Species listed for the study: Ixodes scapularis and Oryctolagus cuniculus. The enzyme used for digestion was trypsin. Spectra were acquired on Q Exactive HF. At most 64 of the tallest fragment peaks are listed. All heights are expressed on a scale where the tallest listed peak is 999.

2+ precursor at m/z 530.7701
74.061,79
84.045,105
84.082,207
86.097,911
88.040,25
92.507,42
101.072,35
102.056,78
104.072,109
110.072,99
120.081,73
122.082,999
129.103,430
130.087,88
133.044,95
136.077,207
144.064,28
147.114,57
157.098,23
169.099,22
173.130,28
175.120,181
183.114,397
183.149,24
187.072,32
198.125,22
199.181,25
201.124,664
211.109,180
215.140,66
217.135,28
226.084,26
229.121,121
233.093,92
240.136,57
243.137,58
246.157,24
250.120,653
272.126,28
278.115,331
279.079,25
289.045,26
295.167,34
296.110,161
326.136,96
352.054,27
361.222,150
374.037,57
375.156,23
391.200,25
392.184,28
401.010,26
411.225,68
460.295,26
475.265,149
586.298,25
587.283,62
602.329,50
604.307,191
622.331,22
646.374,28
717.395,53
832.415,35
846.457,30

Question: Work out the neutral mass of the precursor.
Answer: Taking the proton mass 1.00728 off the m/z and then multiplying by 2 gives 1059.526 Da.

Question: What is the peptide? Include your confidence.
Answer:
#1 EVDIENSVR - near certain

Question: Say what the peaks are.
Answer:
* 86.097 = Imm-L/I
* 201.124 = a2
* 604.307 = y5
* 175.120 = y1
* 211.109 = b2-H2O
* 361.222 = y3
* 475.265 = y4
* 229.121 = b2
* 84.045 = Imm-E-H2O
* 326.136 = b3-H2O
* 102.056 = a1
* 587.283 = y5-NH3
* 717.395 = y6
* 832.415 = y7
* 88.040 = Imm-D
* 586.298 = y5-H2O

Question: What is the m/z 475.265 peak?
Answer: Assignment for m/z 475.265: y4, i.e. the last 4 residues (NSVR), charge 1+.

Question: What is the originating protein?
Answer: Senescence marker protein-30, putative (IscW_ISCW022359, B7QF78, Ixodes scapularis), residues 342 to 350.

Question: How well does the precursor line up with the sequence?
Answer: Calculated m/z 530.7671 implies an error of +5.6 ppm.

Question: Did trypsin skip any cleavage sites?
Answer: No missed cleavages.